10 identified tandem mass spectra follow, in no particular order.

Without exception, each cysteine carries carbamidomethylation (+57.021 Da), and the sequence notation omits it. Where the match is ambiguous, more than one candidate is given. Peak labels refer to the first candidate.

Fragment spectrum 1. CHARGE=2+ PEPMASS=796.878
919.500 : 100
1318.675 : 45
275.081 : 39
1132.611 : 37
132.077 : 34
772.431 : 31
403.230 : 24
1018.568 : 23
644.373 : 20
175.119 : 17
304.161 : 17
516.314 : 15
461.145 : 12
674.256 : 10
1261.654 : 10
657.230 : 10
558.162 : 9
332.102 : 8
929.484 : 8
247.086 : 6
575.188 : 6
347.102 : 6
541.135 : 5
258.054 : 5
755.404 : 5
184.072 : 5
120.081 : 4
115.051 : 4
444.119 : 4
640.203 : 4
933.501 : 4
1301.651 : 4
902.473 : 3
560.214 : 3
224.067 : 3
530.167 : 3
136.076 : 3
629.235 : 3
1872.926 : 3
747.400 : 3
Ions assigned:
y1 +R	175.12
y2 +E	304.16
y3 +V	403.23
y4 +I	516.31
y5 +Q	644.37
y6 +Q	772.43
y7 +F	919.50
y8 +V	1018.57
y9 +N	1132.61
y10 +E	1261.65
y11 +G	1318.68
b2 +NC	275.08
b3 +G	332.10
b4 +E	461.15
b5 +N	575.19
b6 +V	674.26
y6-NH3	755.40
y7-NH3	902.47
y11-NH3	1301.65
b2-NH3	258.05
b4-NH3	444.12
b5-NH3	558.16
b6-NH3	657.23
a2	247.09
int CGE	347.10
F immonium	120.08
Ranked matches:
1) NCGENVFQQIVER - 0.99
Precursor neutral mass: 1591.741 Da; Order taken from the database: N1-C2

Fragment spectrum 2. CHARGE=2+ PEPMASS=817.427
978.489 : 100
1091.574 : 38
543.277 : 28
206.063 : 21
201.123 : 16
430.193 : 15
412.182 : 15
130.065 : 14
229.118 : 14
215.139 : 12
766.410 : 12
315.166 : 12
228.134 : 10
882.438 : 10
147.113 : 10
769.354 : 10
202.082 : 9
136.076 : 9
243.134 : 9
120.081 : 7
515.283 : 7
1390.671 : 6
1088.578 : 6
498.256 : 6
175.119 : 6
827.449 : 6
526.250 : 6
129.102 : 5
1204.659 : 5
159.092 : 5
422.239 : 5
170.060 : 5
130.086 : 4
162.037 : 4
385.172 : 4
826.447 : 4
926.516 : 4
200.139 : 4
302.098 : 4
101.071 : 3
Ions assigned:
y1 +R	175.12
y6	766.41
y8 +PD	978.49
y9 +I	1091.57
y10 +I	1204.66
b2 +DI	229.12
b4 +SN	430.19
b5 +I	543.28
b4-H2O	412.18
b5-NH3	526.25
a2	201.12
a5	515.28
int NI-CO	200.14
int SN	202.08
int NI	228.13
int ISN	315.17
Y immonium	136.08
Ranked matches:
1) DISNIIPDTEVYVR - 0.90
Source protein: Probable carboxylesterase 2 (LOC104237316, A0A1U7XS65); Residues: 47-60; Precursor neutral mass: 1632.839 Da; Order taken from the database: D1-I2, S3-N4, P7-D8, T9-V13

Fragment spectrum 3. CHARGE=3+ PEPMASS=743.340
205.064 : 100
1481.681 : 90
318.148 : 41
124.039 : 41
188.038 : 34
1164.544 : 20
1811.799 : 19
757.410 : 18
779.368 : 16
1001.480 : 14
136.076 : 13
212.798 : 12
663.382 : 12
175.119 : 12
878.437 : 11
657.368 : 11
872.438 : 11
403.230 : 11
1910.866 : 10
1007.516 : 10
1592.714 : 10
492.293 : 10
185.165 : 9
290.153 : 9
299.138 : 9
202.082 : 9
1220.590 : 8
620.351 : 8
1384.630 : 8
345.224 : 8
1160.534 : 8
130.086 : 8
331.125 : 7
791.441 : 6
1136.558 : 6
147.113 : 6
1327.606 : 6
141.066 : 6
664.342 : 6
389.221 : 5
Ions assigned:
y1 +R	175.12
y3 +GI	345.22
y4 +F	492.29
y5 +Q	620.35
y6 +H	757.41
y7 +D	872.44
y8 +E	1001.48
y9 +Y	1164.54
y10 +Y	1327.61
y11 +G	1384.63
y12 +P	1481.68
y15 +SNE	1811.80
y16 +V	1910.87
b2 +GM(ox)	205.06
b3 +I	318.15
y13-H2O	1592.71
b2-CH4SO	141.07
a3	290.15
int SN	202.08
int SNE	331.13
Y immonium	136.08
Ranked matches:
1) GM(ox)IVSNEPGYYEDHQFGIR - 0.99
Precursor neutral mass: 2226.998 Da; Order taken from the database: G1-M2, S5-E7, G17-I18

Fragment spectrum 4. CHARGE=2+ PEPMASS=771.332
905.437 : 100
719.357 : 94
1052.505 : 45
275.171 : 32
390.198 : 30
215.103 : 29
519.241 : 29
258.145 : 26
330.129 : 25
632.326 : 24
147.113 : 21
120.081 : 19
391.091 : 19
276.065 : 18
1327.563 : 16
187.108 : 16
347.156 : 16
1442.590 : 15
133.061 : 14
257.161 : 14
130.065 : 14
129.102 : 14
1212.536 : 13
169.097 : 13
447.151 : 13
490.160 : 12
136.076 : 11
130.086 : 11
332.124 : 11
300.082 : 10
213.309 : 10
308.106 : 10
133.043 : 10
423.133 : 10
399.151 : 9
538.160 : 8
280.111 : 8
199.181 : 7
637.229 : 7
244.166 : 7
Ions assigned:
y1 +K	147.11
y2 +Q	275.17
y3 +D	390.20
y4 +E	519.24
y5 +L	632.33
y6 +S	719.36
y7 +W	905.44
y8 +F	1052.51
y9 +C	1212.54
y10 +D	1327.56
y11 +D	1442.59
b2 +VD	215.10
b3 +D	330.13
b4 +C	490.16
b5 +F	637.23
y1-H2O	129.10
y1-NH3	130.09
y2-H2O	257.16
y2-NH3	258.15
a2	187.11
int DC	276.07
int CF-CO	280.11
int CF	308.11
int DDC	391.09
int DCF	423.13
int DDCF	538.16
F immonium	120.08
C(cam) immonium	133.04
Ranked matches:
1) VDDCFWSLEDQK - 0.99
Precursor neutral mass: 1540.649 Da; Order taken from the database: none

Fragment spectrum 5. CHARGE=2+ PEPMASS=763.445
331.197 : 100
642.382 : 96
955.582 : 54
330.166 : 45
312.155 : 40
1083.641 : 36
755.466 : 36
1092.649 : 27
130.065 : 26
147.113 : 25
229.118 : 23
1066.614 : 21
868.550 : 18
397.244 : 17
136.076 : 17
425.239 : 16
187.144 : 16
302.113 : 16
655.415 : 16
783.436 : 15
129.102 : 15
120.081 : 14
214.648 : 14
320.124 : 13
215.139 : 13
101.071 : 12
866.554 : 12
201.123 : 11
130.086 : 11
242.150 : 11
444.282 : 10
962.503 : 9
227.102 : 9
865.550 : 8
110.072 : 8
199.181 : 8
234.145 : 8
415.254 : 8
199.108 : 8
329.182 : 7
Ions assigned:
y1 +K	147.11
y2 +S	234.15
y3 +P	331.20
y4 +L	444.28
y6 +PT	642.38
y7 +L	755.47
y8 +L	868.55
y9 +S	955.58
y10 +Q	1083.64
b2 +LD	229.12
b3 +T	330.17
y1-H2O	129.10
y1-NH3	130.09
y10-NH3	1066.61
b3-H2O	312.16
b4-H2O	425.24
a2	201.12
int TL-CO	187.14
int PT	199.11
int TL	215.14
int LQ	242.15
int LQS	329.18
Q immonium	101.07
Ranked matches:
1) LDTLQSLLPTLPSK - 0.99
Precursor neutral mass: 1524.875 Da; Order taken from the database: L1-D2, P9-T10

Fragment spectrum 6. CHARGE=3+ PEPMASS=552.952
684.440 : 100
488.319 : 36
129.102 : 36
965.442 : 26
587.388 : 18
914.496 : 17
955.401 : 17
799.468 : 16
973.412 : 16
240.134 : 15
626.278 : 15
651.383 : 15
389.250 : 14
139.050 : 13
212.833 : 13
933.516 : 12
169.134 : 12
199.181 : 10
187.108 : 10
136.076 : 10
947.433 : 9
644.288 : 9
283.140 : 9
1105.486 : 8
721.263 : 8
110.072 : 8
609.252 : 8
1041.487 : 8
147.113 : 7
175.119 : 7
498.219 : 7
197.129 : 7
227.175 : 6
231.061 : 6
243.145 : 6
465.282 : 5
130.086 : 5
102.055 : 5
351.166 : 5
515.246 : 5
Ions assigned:
y1 +K	147.11
y3 +NK	389.25
y4 +V	488.32
y5 +V	587.39
y6 +P	684.44
y7 +D	799.47
y8 +D	914.50
b5	644.29
b8 +VDD	973.41
y1-H2O	129.10
y1-NH3	130.09
b2-H2O	240.13
b4-H2O	498.22
b5-H2O	626.28
b8-H2O	955.40
a1	102.06
int PV-CO	169.13
int PV	197.13
int DD	231.06
int NK	243.15
int KEEQ	515.25
Ranked matches:
1) EKEEQVDDPVVNKK - 0.99
Precursor neutral mass: 1655.834 Da; Order taken from the database: E1-Q5, N12-K13

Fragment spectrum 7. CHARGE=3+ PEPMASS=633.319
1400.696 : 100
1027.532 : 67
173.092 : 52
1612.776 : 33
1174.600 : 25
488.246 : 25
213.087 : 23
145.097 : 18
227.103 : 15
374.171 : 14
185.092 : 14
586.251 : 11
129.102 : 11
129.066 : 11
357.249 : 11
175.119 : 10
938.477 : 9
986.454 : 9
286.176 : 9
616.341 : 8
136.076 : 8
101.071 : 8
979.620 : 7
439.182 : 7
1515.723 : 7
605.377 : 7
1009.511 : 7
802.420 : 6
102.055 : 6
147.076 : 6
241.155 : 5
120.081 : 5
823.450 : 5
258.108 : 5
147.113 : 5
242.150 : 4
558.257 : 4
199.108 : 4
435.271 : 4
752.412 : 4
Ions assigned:
y1 +R	175.12
y4 +PSE	488.25
y5 +K	616.34
y6 +W	802.42
y8 +PQ	1027.53
y9 +F	1174.60
y11 +PE	1400.70
y12 +D	1515.72
y13 +P	1612.78
b2 +TA	173.09
b3 +I	286.18
y3-NH3	374.17
a2	145.10
int PS	185.09
int PE-CO	199.11
int PD	213.09
int PE	227.10
int PDPE	439.18
int PDPEF	586.25
Q immonium	101.07
E immonium	102.06
F immonium	120.08
Ranked matches:
1) TAIPDPEFPQWKPSER - 0.99
Precursor neutral mass: 1896.935 Da; Order taken from the database: T1-A2, P6-E7, P9-Q10, P13-E15

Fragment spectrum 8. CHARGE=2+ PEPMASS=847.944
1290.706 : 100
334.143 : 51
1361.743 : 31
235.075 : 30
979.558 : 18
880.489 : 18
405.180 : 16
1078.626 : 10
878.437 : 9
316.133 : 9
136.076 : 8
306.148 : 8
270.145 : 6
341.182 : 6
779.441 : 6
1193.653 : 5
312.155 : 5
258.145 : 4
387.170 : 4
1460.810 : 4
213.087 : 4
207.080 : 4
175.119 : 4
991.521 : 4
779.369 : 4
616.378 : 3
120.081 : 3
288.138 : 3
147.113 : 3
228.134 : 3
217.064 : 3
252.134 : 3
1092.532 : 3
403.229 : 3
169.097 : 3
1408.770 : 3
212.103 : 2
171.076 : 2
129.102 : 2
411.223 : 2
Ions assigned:
y1 +R	175.12
y5	616.38
y6 +Y	779.44
y7 +T	880.49
y8 +V	979.56
y9 +V	1078.63
y10 +D	1193.65
y11 +P	1290.71
y12 +A	1361.74
y13 +V	1460.81
b2 +M(ox)S	235.08
b3 +V	334.14
b4 +A	405.18
b2-CH4SO	171.08
b2-H2O	217.06
b3-CH4SO	270.15
b3-H2O	316.13
b4-CH4SO	341.18
b4-H2O	387.17
a2	207.08
a3	306.15
int AP	169.10
int PD	213.09
int SVA	258.15
int PDV	312.16
int PDVV	411.22
Y immonium	136.08
Ranked matches:
1) M(ox)SVAPDVVTYNTILR - 0.99
Precursor neutral mass: 1693.873 Da; Order taken from the database: M1-S2, N11-L14

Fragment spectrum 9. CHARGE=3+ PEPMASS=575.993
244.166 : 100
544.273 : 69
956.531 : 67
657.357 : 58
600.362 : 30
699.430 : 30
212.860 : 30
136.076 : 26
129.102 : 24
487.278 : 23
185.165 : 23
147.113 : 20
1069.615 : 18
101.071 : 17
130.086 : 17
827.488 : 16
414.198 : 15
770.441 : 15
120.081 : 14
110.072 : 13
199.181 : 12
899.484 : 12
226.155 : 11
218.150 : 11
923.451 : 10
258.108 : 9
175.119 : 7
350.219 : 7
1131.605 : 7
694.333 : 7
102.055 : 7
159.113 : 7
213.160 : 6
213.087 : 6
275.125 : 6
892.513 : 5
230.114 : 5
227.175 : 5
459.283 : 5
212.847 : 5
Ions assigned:
y1 +K	147.11
y2 +P	244.17
y5 +GQD	544.27
y6 +L	657.36
y7 +L	770.44
y8 +E	899.48
b2 +IV	213.16
b3 +H	350.22
b4 +H	487.28
b5 +I	600.36
b6 +V	699.43
b7 +Q	827.49
b8 +E	956.53
b9 +L	1069.62
y1-H2O	129.10
y1-NH3	130.09
y2-H2O	226.16
a2	185.17
a4	459.28
int LL-CO	199.18
int DP	213.09
int LL	227.18
int QE-CO	230.11
int QE	258.11
int HH	275.13
int LGQD	414.20
Q immonium	101.07
E immonium	102.06
H immonium	110.07
Ranked matches:
1) IVHHIVQELLGQDPK - 0.99
Precursor neutral mass: 1724.957 Da; Order taken from the database: I1-V2, G11-D13

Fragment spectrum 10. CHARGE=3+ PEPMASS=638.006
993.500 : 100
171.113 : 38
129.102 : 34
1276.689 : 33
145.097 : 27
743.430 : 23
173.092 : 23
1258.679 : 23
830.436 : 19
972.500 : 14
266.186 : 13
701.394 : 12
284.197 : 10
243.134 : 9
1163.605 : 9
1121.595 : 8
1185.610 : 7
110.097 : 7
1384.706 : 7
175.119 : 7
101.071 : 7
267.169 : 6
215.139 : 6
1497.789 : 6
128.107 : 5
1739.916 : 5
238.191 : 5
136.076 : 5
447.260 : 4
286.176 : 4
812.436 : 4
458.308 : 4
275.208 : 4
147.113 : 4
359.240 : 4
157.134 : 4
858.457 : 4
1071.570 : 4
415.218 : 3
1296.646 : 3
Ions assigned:
y1 +K	147.11
y2 +K	275.21
y6	743.43
y7 +D	858.46
y8 +N	972.50
y9 +V	1071.57
y10 +N	1185.61
y12 +AQ	1384.71
y13 +L	1497.79
y15 +LE	1739.92
b2 +TA	173.09
b3 +L	286.18
b4 +E	415.22
y1-H2O	129.10
y11-NH3	1296.65
a2	145.10
Q immonium	101.07
Ranked matches:
1) TALELAQNVNDPIEEKK - 0.99
Precursor neutral mass: 1910.996 Da; Order taken from the database: T1-A2, A6-Q7, P12-E15

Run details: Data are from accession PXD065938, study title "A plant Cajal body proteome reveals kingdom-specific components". Source species: Nicotiana benthamiana. Proteolytic enzyme: trypsin. Fragment m/z values are singly charged equivalents where a charge could be assigned, and as recorded otherwise.